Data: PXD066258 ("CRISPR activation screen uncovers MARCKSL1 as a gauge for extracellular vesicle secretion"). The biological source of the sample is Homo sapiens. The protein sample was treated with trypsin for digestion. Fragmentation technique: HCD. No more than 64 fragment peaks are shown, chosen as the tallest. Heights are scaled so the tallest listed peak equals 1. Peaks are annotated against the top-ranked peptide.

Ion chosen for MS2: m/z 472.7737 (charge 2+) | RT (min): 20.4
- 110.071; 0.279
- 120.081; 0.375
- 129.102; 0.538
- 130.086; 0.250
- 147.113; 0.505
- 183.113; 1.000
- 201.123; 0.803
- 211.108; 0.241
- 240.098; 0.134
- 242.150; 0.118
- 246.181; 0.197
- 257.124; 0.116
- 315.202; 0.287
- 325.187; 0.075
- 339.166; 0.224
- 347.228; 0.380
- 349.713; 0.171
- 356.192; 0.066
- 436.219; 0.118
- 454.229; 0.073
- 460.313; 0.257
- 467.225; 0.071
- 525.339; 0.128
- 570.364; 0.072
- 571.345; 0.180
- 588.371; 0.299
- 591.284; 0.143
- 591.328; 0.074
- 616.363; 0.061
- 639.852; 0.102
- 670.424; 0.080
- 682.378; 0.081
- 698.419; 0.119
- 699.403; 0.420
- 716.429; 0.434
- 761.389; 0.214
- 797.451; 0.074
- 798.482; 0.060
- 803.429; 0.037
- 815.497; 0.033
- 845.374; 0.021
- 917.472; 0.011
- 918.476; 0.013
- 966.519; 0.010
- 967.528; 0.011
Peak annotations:
| m/z | ion |
|---|---|
| 129.102 | y1-H2O |
| 130.086 | y1-NH3 |
| 147.113 | y1 |
| 201.123 | a2 |
| 211.108 | b2-H2O |
| 242.150 | int(QL) |
| 246.181 | y2 |
| 257.124 | int(QQ) |
| 339.166 | b3-H2O |
| 347.228 | y3 |
| 349.713 | y6-H2O++ |
| 356.192 | int(VQQ) |
| 460.313 | y4 |
| 467.225 | b4-H2O |
| 570.364 | y5-H2O |
| 571.345 | y5-NH3 |
| 588.371 | y5 |
| 698.419 | y6-H2O |
| 699.403 | y6-NH3 |
| 716.429 | y6 |
| 815.497 | y7 |
Leading candidate: EVQQLTVK 0.99
Theoretical neutral mass: 943.5338 Da
Error: -1.1 ppm
Explained intensity: 61%
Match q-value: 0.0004
Organism: Homo sapiens